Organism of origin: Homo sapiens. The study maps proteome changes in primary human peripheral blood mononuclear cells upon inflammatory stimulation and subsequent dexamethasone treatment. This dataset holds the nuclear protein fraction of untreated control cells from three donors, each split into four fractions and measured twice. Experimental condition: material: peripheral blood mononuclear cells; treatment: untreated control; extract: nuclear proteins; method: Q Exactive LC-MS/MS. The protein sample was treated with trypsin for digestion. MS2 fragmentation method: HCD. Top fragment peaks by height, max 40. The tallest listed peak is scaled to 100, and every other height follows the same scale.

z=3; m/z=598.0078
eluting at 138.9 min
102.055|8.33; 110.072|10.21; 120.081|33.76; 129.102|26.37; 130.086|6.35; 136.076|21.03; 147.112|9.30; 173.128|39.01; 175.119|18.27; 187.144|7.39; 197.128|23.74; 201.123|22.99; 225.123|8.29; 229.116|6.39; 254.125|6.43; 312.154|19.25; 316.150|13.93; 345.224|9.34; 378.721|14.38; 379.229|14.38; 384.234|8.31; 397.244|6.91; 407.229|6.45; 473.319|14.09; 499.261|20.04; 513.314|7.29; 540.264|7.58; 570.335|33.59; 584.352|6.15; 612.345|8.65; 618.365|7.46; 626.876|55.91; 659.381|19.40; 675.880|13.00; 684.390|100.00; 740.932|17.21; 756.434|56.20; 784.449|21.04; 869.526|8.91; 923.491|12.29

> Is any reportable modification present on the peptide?
Yes. What should be reported: cyclisation to pyroglutamate on the N-terminus.

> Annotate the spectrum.
175.12: y_1 +R
345.22: y_3 +LG
473.32: y_4 +K
659.38: y_6 +GE
756.43: y_7 +P
378.72: y_7++
869.53: y_8 +L
513.31: y_9++ +R
570.34: y_10++ +N
626.88: y_11++ +I
684.39: y_12++ +D
740.93: y_13++ +L
784.45: y_14++ +S
225.12: b_2 +(pyro)-QL
312.15: b_3 +S
540.26: b_5 +LD
923.49: b_8 +INR
584.35: y_5-H2O
618.37: y_11-NH3++
675.88: y_12-NH3++
407.23: b_4-H2O
197.13: a_2
173.13: LS-CO internal
201.12: LS internal
229.12: LD internal
316.15: SLD internal
384.23: INR internal
499.26: DINR internal
102.06: imm. E

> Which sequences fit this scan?
(pyro)-QLSLDINRLPGEKLGR
Conf.: secure

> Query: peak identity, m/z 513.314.
m/z 513.314 is y_9++: the last 9 residues (RLPGEKLGR), charge 2+.

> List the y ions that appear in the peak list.
y1, y3, y4, y6, y7, y8, y9, y10, y11, y12, y13 and y14.